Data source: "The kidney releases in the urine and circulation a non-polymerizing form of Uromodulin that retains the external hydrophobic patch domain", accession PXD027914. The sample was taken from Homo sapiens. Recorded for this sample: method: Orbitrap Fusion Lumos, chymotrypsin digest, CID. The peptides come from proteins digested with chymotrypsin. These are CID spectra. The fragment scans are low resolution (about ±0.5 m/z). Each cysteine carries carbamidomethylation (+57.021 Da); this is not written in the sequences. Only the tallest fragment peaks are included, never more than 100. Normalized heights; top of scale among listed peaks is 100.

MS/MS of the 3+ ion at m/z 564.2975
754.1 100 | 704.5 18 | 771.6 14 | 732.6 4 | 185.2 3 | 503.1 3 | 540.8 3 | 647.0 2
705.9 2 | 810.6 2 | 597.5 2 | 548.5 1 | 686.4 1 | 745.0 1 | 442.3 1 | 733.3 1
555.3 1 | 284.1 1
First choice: ALVDVIEDKLKGEMM (low, 50%); else ALVDVLEDKLKGEMM (low, 50%)
I/L variants: identical fragment masses.
Measured neutral mass: 1689.871 Da
Marked peaks (top candidate):
y11++: 647.0
y12++: 704.5
y13++: 754.1
y13+++: 503.1
b2+: 185.2
b13++: 705.9
b14++: 771.6